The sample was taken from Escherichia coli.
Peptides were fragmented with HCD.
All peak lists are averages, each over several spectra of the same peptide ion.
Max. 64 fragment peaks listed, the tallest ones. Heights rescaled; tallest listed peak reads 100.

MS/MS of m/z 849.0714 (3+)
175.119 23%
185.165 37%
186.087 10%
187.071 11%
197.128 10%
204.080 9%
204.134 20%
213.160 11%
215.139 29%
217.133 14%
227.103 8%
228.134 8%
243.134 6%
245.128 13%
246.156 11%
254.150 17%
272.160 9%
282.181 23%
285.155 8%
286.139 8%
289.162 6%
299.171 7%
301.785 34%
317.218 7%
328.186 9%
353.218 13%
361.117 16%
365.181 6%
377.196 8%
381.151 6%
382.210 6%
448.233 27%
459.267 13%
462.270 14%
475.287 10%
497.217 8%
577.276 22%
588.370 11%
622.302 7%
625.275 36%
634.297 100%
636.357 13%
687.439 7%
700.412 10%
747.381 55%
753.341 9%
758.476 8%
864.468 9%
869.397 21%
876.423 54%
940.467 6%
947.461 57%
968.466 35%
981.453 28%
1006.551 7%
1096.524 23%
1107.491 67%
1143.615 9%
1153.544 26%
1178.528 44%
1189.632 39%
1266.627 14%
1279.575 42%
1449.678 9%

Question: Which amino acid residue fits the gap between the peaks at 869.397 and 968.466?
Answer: The spacing comes out at 99.069. That corresponds to valine (V), residue mass 99.068.

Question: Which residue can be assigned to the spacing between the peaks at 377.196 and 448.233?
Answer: Between the peaks lies a gap of 71.037, matching alanine (A), for which the residue mass is 71.037.

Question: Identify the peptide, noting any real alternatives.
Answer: LMHDQPFVQGLTAC(cam)AEIGEAMAR, firm

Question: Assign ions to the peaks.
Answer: 175.119: y1; 186.087: internal-QG; 187.071: internal-GE; 197.128: internal-LT-18; 215.139: internal-LT; 217.133: a2; 228.134: internal-VQ; 243.134: internal-EI; 245.128: b2; 246.156: y2; 254.150: internal-GLT-18; 272.160: internal-GLT; 285.155: internal-VQG; 299.171: internal-QGL; 361.117: internal-C(cam)AE; 377.196: y3; 381.151: internal-HDQ; 448.233: y4; 497.217: b4; 577.276: y5; 625.275: b5; 634.297: y6; 747.381: y7; 869.397: b7; 876.423: y8; 940.467: a8; 947.461: y9; 968.466: b8; 1096.524: b9; 1107.491: y10; 1153.544: b10; 1178.528: y11; 1266.627: b11; 1279.575: y12; 1449.678: y14